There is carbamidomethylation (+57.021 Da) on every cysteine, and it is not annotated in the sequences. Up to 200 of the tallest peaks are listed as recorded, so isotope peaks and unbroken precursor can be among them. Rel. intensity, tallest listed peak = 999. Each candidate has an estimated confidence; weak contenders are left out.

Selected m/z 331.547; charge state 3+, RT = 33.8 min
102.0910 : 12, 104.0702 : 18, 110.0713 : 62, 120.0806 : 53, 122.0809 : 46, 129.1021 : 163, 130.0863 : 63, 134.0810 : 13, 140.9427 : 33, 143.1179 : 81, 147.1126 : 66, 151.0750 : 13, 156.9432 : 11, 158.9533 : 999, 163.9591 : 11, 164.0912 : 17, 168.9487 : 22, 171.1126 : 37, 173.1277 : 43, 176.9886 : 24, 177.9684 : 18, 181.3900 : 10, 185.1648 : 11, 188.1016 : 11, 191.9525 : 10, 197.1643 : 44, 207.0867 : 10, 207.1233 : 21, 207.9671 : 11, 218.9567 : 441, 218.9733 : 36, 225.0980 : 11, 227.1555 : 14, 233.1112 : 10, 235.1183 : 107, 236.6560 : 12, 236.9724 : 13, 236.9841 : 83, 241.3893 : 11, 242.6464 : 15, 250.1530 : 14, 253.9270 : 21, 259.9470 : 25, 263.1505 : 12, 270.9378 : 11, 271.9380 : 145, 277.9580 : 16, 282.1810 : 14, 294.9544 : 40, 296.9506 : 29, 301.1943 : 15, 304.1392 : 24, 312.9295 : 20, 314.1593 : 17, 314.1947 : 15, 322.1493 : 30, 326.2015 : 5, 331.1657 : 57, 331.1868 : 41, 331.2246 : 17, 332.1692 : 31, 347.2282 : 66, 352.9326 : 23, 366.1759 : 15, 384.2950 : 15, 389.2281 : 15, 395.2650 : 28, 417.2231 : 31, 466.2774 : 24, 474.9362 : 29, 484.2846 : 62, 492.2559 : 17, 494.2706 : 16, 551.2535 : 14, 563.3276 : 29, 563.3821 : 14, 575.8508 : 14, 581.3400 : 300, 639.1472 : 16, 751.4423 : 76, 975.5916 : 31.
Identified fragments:
110.0713: imm H
129.1021: y1-H2O
130.0863: y1-NH3
147.1126: y1
242.6464: y4++
282.1810: b3-NH3
304.1392: int PHS-H2O
322.1493: int PHS
347.2282: y3
395.2650: b4-NH3
466.2774: y4-H2O
484.2846: y4
563.3276: y5-H2O
581.3400: y5
751.4423: y7
Peptide candidates:
#1 KIGLPHSIK, probability 99%
Modifications: none; Calculated monoisotopic mass: 991.6179 Da; Source protein: RNA-binding protein 39 (RBM39, Q14498); Residues: 111-119; Protein's organism: Homo sapiens; Precursor neutral mass: 991.619 Da; Stretches of unproven order: K1-I2, G3-L4, S7-I8

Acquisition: Sample from Homo sapiens. The spectra come from peptides that were not subjected to protease digestion. Acquisition instrument: Orbitrap Fusion Lumos.